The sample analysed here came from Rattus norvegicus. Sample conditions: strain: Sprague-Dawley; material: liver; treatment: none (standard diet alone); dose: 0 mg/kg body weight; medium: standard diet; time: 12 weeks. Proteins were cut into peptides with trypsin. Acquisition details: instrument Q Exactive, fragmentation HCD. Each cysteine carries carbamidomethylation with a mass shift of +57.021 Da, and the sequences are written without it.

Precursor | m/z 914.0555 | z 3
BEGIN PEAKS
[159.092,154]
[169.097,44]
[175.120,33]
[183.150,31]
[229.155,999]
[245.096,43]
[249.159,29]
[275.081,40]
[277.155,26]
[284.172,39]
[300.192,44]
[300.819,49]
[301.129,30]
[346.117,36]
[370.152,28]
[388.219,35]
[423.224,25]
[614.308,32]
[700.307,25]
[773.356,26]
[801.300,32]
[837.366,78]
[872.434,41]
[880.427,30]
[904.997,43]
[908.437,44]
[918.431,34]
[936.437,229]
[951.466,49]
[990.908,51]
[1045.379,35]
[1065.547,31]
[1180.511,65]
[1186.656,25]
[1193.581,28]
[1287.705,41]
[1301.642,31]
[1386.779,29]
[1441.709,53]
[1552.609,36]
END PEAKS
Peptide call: M[Oxidation]SHTLNHVPM[Oxidation]PCDWNQWNCAPL, probability 0.90
PTMs: oxidation on M1 and oxidation on M10; Mass error: -0.1 ppm; Intensity explained: 73%; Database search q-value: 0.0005; Source protein: Glycine N-acyltransferase-like protein (Glyatl1, B1H250); Observed mass: 2739.145 Da; Residues the ladder does not order: M1-N6, P9-M10, P11-D13, W14-Q16, W17-C19, P21-L22
Labelled peaks: 229.155 = y2, 300.192 = y3, 700.307 = b6, 837.366 = b7, 936.437 = b8, 1180.511 = b10, 1552.609 = b13, 990.908 = b16++, 872.434 = b8-CH4SO, 918.431 = b8-H2O, 908.437 = a8, 169.097 = int. AP, 245.096 = int. PM[Oxidation], 275.081 = int. NC, 301.129 = int. WN, 346.117 = int. NCA, 801.300 = int. PCDWNQ, 159.092 = imm. W